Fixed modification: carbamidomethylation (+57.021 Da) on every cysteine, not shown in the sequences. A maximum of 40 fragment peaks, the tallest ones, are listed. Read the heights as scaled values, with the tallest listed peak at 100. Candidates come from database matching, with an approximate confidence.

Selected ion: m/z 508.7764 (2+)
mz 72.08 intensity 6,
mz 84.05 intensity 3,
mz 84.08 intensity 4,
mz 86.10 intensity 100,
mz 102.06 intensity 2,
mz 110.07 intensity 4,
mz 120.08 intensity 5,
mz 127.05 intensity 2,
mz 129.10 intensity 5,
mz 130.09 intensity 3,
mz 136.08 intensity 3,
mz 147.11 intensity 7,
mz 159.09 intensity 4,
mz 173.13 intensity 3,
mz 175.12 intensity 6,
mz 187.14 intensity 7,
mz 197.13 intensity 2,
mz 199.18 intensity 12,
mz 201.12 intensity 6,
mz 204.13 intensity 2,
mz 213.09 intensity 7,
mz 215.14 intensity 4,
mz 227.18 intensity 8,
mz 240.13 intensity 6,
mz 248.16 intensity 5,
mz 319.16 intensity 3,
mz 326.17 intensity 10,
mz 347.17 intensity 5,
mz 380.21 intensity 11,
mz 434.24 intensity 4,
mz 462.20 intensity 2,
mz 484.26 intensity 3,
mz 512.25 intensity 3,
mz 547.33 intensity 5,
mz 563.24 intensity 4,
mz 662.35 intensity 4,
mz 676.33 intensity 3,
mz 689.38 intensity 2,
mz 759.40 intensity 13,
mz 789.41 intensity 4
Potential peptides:
1) GSLPDLWTK (secure)
Theoretical neutral mass: 1015.5338 Da; Backbone bonds with an ion: 6 of 8; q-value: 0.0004; Neutral mass: 1015.538 Da; Residues whose order the peaks leave open: G1-L3
Ion assignments: y1 at 147.11; y2 at 248.16; y3 at 434.24; y4 at 547.33; y5 at 662.35; y6 at 759.40; y6++ at 380.21; y1-H2O at 129.10; y1-NH3 at 130.09; b2-H2O at 127.05; b3-H2O at 240.13; int(SL-CO) at 173.13; int(SL) at 201.12; int(PD) at 213.09; int(LPD) at 326.17; int(PDLW) at 512.25; immonium K-NH3 at 84.08; immonium L/I at 86.10; immonium W at 159.09

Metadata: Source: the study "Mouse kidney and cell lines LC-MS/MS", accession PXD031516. Organism of origin: Mus musculus. Sample conditions: genotype: wild type. Cleaved with trypsin. The fragments were produced by HCD.